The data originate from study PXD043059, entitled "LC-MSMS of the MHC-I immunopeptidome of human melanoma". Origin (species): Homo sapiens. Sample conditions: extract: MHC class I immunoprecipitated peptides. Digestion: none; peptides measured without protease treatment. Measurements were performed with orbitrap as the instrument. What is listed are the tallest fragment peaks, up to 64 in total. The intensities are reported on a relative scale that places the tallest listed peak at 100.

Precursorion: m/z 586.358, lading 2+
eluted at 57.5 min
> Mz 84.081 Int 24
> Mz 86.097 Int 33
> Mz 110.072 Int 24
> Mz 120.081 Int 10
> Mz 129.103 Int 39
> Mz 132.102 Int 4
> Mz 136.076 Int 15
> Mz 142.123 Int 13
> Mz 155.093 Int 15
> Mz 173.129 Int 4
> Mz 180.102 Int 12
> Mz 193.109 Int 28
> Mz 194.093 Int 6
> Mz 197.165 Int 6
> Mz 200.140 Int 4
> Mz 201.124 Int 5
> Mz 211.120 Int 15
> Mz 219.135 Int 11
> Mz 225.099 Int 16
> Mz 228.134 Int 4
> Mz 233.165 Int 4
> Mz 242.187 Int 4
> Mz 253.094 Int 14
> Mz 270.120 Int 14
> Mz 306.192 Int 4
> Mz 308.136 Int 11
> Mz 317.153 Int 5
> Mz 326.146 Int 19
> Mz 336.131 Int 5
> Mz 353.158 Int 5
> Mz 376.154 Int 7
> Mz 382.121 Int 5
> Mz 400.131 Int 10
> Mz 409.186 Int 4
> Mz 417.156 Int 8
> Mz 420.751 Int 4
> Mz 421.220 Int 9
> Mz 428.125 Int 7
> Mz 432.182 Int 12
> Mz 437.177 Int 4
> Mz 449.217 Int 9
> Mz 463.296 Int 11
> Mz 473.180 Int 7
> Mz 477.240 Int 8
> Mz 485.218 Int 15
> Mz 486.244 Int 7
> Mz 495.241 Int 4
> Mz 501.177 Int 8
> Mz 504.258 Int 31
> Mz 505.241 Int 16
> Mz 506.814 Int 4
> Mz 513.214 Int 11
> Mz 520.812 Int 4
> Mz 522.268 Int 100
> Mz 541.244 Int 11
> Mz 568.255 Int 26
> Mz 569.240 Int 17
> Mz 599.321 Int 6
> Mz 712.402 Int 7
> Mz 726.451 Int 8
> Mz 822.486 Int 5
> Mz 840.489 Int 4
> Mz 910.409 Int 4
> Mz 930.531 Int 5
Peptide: KLLNEKNISL
P(correct): 90%
Lower-ranked matches: nothing close
Mods: none
Monoisotopic mass: 1170.6972 Da
Explained intensity: 14%
Cleavages seen: 5 of 9
Neutral mass: 1170.701 Da
Assigned peaks:
> Mz 84.081 Int 24 [Imm-K-NH3]
> Mz 86.097 Int 33 [Imm-L/I]
> Mz 110.072 Int 24 [none]
> Mz 120.081 Int 10 [none]
> Mz 129.103 Int 39 [none]
> Mz 132.102 Int 4 [y1]
> Mz 136.076 Int 15 [none]
> Mz 142.123 Int 13 [none]
> Mz 155.093 Int 15 [none]
> Mz 173.129 Int 4 [none]
> Mz 180.102 Int 12 [none]
> Mz 193.109 Int 28 [none]
> Mz 194.093 Int 6 [none]
> Mz 197.165 Int 6 [none]
> Mz 200.140 Int 4 [none]
> Mz 201.124 Int 5 [y2-H2O]
> Mz 211.120 Int 15 [none]
> Mz 219.135 Int 11 [y2]
> Mz 225.099 Int 16 [none]
> Mz 228.134 Int 4 [none]
> Mz 233.165 Int 4 [none]
> Mz 242.187 Int 4 [b2]
> Mz 253.094 Int 14 [none]
> Mz 270.120 Int 14 [none]
> Mz 306.192 Int 4 [none]
> Mz 308.136 Int 11 [none]
> Mz 317.153 Int 5 [none]
> Mz 326.146 Int 19 [none]
> Mz 336.131 Int 5 [none]
> Mz 353.158 Int 5 [none]
> Mz 376.154 Int 7 [none]
> Mz 382.121 Int 5 [none]
> Mz 400.131 Int 10 [none]
> Mz 409.186 Int 4 [none]
> Mz 417.156 Int 8 [none]
> Mz 420.751 Int 4 [b7++]
> Mz 421.220 Int 9 [none]
> Mz 428.125 Int 7 [none]
> Mz 432.182 Int 12 [none]
> Mz 437.177 Int 4 [none]
> Mz 449.217 Int 9 [none]
> Mz 463.296 Int 11 [none]
> Mz 473.180 Int 7 [none]
> Mz 477.240 Int 8 [none]
> Mz 485.218 Int 15 [none]
> Mz 486.244 Int 7 [none]
> Mz 495.241 Int 4 [none]
> Mz 501.177 Int 8 [none]
> Mz 504.258 Int 31 [none]
> Mz 505.241 Int 16 [none]
> Mz 506.814 Int 4 [none]
> Mz 513.214 Int 11 [none]
> Mz 520.812 Int 4 [b9++]
> Mz 522.268 Int 100 [none]
> Mz 541.244 Int 11 [none]
> Mz 568.255 Int 26 [none]
> Mz 569.240 Int 17 [none]
> Mz 599.321 Int 6 [none]
> Mz 712.402 Int 7 [none]
> Mz 726.451 Int 8 [b6]
> Mz 822.486 Int 5 [b7-H2O]
> Mz 840.489 Int 4 [b7]
> Mz 910.409 Int 4 [none]
> Mz 930.531 Int 5 [y8]